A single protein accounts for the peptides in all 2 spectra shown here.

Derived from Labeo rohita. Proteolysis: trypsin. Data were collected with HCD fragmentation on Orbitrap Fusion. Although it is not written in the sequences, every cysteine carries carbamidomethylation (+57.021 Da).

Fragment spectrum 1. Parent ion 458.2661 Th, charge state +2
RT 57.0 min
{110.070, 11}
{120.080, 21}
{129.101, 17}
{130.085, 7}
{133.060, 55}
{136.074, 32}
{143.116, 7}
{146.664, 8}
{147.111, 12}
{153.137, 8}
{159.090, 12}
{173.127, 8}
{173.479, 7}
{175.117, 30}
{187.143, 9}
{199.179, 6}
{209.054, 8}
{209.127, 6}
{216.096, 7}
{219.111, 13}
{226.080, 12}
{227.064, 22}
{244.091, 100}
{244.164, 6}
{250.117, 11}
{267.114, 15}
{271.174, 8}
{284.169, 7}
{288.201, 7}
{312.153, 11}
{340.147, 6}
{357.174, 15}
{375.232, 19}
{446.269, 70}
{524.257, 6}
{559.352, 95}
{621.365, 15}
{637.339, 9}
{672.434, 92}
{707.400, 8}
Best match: DQLLASIR - 0.99
Labelled peaks:
175.117	y1
288.201	y2
375.232	y3
446.269	y4
559.352	y5
672.434	y6
244.091	b2
357.174	b3
271.174	y2-NH3
226.080	b2-H2O
227.064	b2-NH3
340.147	b3-NH3
216.096	a2

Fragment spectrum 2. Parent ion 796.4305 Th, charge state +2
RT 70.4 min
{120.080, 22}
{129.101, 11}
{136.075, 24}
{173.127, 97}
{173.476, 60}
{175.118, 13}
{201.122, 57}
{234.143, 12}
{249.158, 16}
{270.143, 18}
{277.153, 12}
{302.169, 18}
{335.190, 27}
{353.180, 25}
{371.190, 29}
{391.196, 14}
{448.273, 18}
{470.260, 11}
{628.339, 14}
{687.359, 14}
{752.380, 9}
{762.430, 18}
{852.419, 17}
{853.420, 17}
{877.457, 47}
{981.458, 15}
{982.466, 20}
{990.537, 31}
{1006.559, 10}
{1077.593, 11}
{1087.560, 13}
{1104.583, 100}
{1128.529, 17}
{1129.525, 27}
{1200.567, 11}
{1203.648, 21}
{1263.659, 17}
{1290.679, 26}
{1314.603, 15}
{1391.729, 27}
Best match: SITSVNLDSNLLTSK - 0.99
Labelled peaks:
234.143	y2
335.190	y3
448.273	y4
762.430	y7
877.457	y8
990.537	y9
1104.583	y10
1203.648	y11
1290.679	y12
1391.729	y13
201.122	b2
302.169	b3
129.101	y1-H2O
1087.560	y10-NH3
687.359	y13-H2O++
371.190	b4-H2O
470.260	b5-H2O
173.127	a2

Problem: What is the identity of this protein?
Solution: Mitochondrial import inner membrane translocase subunit Tim17-A (H4Q32_023425, A0ABQ8M995).

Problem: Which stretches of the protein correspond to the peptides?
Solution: SITSVNLDSNLLTSK (454-468), DQLLASIR (660-667).

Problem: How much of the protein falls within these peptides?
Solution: 23 of 958 residues covered (2%).